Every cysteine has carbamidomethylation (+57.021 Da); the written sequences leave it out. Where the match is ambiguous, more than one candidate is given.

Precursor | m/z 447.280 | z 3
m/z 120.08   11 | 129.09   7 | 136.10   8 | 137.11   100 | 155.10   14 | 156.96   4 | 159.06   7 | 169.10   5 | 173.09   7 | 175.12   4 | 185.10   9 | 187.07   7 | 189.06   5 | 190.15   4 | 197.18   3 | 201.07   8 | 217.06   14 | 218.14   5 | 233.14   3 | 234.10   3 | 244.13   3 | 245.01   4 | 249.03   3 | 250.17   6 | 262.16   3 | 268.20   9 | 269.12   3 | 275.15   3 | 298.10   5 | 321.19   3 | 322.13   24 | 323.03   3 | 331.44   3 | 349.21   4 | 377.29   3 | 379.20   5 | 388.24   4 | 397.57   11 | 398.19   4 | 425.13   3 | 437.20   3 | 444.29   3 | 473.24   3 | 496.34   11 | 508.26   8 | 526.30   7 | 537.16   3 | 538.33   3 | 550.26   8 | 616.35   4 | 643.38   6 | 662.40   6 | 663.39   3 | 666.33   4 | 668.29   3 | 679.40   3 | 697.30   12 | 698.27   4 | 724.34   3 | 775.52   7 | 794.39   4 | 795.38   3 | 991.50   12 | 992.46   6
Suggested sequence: LK(+8)VSELK(+8)EELK(+8) 0.99
Modified residues: a heavy SILAC label on K2, a heavy SILAC label on K7 and a heavy SILAC label on K11; Calculated mass: 1338.8185 Da; Protein match: Heterogeneous nuclear ribonucleoprotein U (HNRNPU, Q00839); Measured neutral mass: 1338.818 Da
Fragment ions: [(137.11, "y1-H2O"), (155.10, "y1"), (991.50, "y8"), (496.34, "y8²⁺"), (268.20, "y2"), (508.26, "y4-H2O"), (526.30, "y4"), (775.52, "y6"), (662.40, "y5"), (992.46, "y8 iso1"), (388.24, "y6²⁺"), (349.21, "b3"), (233.14, "b2-NH3"), (663.39, "y5 iso1")]

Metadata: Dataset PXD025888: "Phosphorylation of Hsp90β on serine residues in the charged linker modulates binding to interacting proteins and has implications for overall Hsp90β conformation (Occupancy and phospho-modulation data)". Biological source: Homo sapiens. Acquisition instrument: Orbitrap Fusion. Fragment m/z values are accurate only to about 0.5.